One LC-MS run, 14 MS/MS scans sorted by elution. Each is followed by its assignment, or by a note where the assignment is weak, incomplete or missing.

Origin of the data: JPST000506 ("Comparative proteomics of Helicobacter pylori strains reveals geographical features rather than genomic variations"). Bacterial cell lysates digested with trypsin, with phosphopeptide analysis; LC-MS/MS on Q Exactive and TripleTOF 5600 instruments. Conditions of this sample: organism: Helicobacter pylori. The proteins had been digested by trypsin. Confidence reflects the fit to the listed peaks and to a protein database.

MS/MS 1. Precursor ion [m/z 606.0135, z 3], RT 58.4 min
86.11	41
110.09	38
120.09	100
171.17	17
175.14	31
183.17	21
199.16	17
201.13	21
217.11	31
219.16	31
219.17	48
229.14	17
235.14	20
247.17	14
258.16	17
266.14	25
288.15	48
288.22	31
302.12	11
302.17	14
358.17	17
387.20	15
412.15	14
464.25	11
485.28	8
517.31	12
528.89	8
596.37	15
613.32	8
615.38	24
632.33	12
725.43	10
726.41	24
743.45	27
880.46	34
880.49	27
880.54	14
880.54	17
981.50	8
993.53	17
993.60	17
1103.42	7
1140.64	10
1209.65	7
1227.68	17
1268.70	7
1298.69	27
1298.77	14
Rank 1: VFSAIASFLHQVVELR
Match confidence: 0.90
Other possibilities: -
Calculated mass: 1815.0043 Da | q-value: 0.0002 | Neutral mass: 1815.019 Da
Peak annotations: 615.38 y5, 743.45 y6 +Q, 880.49 y7 +H, 993.60 y8 +L, 1140.64 y9 +F, 1227.68 y10 +S, 1298.69 y11 +A, 725.43 y6-H2O, 726.41 y6-NH3, 1209.65 y10-H2O, 229.14 b2-H2O, 387.20 b4-H2O

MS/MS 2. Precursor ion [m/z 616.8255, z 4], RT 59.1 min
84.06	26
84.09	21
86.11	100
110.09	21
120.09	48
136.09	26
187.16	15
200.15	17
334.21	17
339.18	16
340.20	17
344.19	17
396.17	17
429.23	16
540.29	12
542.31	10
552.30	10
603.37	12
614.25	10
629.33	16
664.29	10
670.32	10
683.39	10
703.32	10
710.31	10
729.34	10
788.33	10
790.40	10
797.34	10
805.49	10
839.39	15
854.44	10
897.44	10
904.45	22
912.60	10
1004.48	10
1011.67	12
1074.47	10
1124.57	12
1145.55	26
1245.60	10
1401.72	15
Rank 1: no confident match
Neutral mass: 2463.273 Da

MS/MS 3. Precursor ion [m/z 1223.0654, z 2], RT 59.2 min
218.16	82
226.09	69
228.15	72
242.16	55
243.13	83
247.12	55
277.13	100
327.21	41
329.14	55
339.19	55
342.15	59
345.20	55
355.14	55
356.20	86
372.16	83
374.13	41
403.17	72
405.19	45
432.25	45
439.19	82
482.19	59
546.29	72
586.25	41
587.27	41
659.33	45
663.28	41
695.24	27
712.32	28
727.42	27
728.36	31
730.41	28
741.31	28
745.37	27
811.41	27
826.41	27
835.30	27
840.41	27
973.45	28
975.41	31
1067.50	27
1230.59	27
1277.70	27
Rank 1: EFLQNLVNEQYQM[+15.9949]FVNDVAK
Match confidence: 0.90
Other possibilities: -
Calculated mass: 2444.1682 Da | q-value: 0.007 | Neutral mass: 2444.116 Da
Peak annotations: 432.25 y4, 546.29 y5 +N, 1067.50 y9, 1230.59 y10 +Y, 277.13 b2 +EF, 745.37 b6, 728.36 b6-NH3, 826.41 b7-H2O

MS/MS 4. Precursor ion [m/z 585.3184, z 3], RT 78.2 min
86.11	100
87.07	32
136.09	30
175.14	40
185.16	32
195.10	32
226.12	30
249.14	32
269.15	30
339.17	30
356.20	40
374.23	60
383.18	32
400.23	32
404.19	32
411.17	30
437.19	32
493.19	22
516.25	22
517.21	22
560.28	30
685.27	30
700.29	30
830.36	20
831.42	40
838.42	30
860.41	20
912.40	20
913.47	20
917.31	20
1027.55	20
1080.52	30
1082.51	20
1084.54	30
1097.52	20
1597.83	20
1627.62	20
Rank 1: not identified
Neutral mass: 1752.933 Da

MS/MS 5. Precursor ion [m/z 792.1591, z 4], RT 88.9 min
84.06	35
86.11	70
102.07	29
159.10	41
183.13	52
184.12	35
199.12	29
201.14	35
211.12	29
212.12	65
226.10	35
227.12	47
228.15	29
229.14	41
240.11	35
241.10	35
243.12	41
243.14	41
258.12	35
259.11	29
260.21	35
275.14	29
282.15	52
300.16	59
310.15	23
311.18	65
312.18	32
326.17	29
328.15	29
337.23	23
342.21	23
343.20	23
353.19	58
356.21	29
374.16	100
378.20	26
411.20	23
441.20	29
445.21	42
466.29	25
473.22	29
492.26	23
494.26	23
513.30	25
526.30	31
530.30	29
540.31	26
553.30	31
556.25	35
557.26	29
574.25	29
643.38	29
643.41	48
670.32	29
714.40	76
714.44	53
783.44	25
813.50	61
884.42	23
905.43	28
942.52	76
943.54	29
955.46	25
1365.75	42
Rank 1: EQLLDAIWEEPEM[+15.9949]VTPNVIEVAINQIR
Match confidence: 0.90
Other possibilities: -
Calculated mass: 3164.6064 Da | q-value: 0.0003 | Neutral mass: 3164.607 Da
Peak annotations: 530.30 y4, 643.38 y5 +I, 714.44 y6 +A, 813.50 y7 +V, 942.52 y8 +E, 1365.75 y12, 670.32 b6, 783.44 b7 +I, 513.30 y4-NH3, 353.19 b3-H2O, 343.20 a3

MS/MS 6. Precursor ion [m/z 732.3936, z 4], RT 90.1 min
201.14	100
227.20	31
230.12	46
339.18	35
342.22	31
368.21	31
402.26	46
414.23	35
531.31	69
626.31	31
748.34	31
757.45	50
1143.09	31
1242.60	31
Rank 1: DIITQAPIDFEDVREVSLQLLENLR
Match confidence: 0.60
Other possibilities: -
Neutral mass: 2925.545 Da
Peak annotations: 402.26 y3 +NLR, 531.31 y4 +E, 757.45 y6 +LL, 1143.09 y19²⁺, 342.22 b3 +DII

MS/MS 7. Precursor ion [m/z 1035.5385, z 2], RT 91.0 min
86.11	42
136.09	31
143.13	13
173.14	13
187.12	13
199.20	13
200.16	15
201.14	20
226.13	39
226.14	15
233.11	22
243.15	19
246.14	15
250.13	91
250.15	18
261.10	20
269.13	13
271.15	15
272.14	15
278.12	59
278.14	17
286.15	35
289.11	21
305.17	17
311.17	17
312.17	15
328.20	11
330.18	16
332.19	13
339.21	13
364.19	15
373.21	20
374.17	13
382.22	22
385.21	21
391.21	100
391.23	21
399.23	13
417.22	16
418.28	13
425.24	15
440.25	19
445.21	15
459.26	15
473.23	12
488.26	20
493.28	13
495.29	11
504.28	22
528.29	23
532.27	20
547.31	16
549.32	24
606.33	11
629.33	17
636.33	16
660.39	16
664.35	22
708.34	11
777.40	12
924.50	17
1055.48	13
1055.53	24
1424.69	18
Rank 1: NYLIAAGAC[+57.0215]LYSLLESIAK
Match confidence: 0.45
Other possibilities: NYLIAAGAC[+57.0215]IYSLLESIAK (0.45)
Mass alone cannot separate the I and L versions.
Neutral mass: 2069.062 Da
Peak annotations, assuming the first: 547.31 y5, 660.39 y6 +L, 1424.69 y13, 278.12 b2 +NY, 391.21 b3 +L, 504.28 b4 +I, 374.17 b3-NH3, 629.33 b6-NH3

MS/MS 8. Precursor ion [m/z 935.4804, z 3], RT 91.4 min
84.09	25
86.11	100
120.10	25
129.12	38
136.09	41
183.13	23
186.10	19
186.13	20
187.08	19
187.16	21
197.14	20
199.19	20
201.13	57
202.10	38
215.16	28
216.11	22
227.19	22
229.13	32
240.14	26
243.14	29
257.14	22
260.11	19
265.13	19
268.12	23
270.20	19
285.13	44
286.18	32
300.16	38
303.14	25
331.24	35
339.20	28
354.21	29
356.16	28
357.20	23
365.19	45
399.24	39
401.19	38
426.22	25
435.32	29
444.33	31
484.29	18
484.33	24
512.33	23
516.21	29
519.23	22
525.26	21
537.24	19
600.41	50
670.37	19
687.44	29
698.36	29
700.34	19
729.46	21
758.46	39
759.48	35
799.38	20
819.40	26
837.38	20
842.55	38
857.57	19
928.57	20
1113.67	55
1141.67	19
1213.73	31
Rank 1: SNTAYSNVEAILDGDIDAILEGVLIAK
Match confidence: 0.90
Other possibilities: -
Calculated mass: 2803.4491 Da | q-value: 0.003 | Neutral mass: 2803.419 Da
Peak annotations: 331.24 y3 +IAK, 444.33 y4 +L, 600.41 y6 +GV, 729.46 y7 +E, 842.55 y8 +L, 1141.67 y11 +DAI, 303.14 b3 +SNT, 537.24 b5 +AY, 837.38 b8 +SNV, 285.13 b3-H2O, 356.16 b4-H2O, 519.23 b5-H2O, 819.40 b8-H2O

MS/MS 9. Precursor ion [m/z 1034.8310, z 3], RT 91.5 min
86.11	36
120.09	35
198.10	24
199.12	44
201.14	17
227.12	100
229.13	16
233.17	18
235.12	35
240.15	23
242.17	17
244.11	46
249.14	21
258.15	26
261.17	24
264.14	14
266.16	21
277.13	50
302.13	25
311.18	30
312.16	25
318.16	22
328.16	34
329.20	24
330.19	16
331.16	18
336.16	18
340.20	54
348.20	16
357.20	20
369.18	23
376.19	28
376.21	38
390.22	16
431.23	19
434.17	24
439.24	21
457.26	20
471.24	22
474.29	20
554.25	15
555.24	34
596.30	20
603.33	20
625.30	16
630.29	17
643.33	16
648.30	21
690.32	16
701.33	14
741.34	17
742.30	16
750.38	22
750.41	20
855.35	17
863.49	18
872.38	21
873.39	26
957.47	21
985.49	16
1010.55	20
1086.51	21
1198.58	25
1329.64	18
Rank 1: QSIQDFNGITPELMAQMTSFIFEVVEK
Match confidence: 0.90
Other possibilities: -
Calculated mass: 3101.5090 Da | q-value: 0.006 | Neutral mass: 3101.471 Da
Peak annotations: 474.29 y4, 603.33 y5 +E, 750.41 y6 +F, 863.49 y7 +I, 1010.55 y8 +F, 1329.64 y11 +MTS, 229.13 y4-NH3²⁺, 311.18 b3-H2O, 312.16 b3-NH3, 439.24 b4-H2O, 554.25 b5-H2O, 555.24 b5-NH3, 701.33 b6-H2O, 872.38 b8-H2O, 873.39 b8-NH3, 985.49 b9-H2O, 1086.51 b10-H2O, 376.19 internal FEV, 434.17 internal DFNG

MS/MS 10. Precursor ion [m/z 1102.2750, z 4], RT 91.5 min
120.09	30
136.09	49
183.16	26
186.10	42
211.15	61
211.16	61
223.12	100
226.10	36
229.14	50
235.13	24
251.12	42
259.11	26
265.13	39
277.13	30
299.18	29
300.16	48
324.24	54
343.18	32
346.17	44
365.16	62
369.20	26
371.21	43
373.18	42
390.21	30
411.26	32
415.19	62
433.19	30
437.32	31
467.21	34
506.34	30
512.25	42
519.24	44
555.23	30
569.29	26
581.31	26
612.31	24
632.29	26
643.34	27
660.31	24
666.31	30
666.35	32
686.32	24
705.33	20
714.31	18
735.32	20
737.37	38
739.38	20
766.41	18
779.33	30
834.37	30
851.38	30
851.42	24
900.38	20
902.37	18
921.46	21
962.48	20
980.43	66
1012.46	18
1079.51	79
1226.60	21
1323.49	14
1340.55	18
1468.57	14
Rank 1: SYNLPLLISLENSFEALNSGELAYELGQNFVENAFENTR
Match confidence: 0.60
Other possibilities: -
Neutral mass: 4405.071 Da
Peak annotations: 390.21 y3 +NTR, 519.24 y4 +E, 666.31 y5 +F, 737.37 y6 +A, 851.42 y7 +N, 980.43 y8 +E, 1079.51 y9 +V, 1226.60 y10 +F, 365.16 b3 +SYN, 373.18 y3-NH3, 251.12 y4-H2O²⁺, 834.37 y7-NH3, 437.32 internal LPLL

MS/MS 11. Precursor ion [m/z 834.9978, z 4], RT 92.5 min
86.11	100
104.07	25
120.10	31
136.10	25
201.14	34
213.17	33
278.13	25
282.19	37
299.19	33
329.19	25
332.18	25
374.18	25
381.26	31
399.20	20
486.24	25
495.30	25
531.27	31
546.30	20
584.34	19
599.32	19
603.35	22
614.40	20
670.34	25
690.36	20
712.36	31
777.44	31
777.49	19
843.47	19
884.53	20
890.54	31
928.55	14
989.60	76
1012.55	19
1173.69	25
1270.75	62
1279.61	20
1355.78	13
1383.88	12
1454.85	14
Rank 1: AIMTNLALALKATGMGLLVAIPAIVIYNLLVR
Match confidence: 0.90
Other possibilities: -
Calculated mass: 3335.9805 Da | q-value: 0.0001 | Neutral mass: 3335.962 Da
Peak annotations: 614.40 y5, 777.44 y6 +Y, 890.54 y7 +I, 989.60 y8 +V, 495.30 y8²⁺, 1173.69 y10 +AI, 1270.75 y11 +P, 1383.88 y12 +I, 1454.85 y13 +A, 777.49 y14²⁺ +V, 531.27 b5, 1012.55 b10, 299.19 y5-NH3²⁺, 399.20 b4-H2O

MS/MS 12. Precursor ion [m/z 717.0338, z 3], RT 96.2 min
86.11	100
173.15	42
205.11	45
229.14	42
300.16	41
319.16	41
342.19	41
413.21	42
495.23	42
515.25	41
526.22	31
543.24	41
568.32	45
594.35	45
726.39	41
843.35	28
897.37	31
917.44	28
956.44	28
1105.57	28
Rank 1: none found
Neutral mass: 2148.080 Da

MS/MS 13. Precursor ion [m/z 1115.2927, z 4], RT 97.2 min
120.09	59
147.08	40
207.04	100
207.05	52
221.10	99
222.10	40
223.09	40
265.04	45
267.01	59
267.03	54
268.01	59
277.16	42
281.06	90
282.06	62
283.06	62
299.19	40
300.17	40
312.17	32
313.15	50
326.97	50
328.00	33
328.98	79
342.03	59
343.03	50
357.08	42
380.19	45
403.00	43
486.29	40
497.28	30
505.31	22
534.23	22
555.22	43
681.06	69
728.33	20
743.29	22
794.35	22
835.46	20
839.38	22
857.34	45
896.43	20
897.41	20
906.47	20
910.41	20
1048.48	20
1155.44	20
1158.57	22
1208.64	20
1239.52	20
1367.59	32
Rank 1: not identified
Neutral mass: 4457.142 Da

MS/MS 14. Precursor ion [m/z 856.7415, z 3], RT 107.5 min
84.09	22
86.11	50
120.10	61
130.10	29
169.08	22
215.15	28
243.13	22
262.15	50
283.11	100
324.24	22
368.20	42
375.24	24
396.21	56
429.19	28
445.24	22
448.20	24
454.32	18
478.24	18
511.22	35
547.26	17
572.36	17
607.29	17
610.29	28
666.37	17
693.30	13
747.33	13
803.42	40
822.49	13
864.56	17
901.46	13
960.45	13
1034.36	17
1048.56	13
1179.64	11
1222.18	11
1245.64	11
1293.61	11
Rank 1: [-17.0265]-QGNLDVELEFFQTNFEGEIIDK
Match confidence: 0.90
Other possibilities: -
Calculated mass: 2567.2068 Da | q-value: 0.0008 | Neutral mass: 2567.203 Da
Peak annotations: 262.15 y2 +DK, 375.24 y3 +I, 803.42 y7, 1293.61 y11, 283.11 b3 +[-17.0265]-QGN, 396.21 b4 +L, 511.22 b5 +D, 610.29 b6 +V, 368.20 a4, 448.20 internal NFEG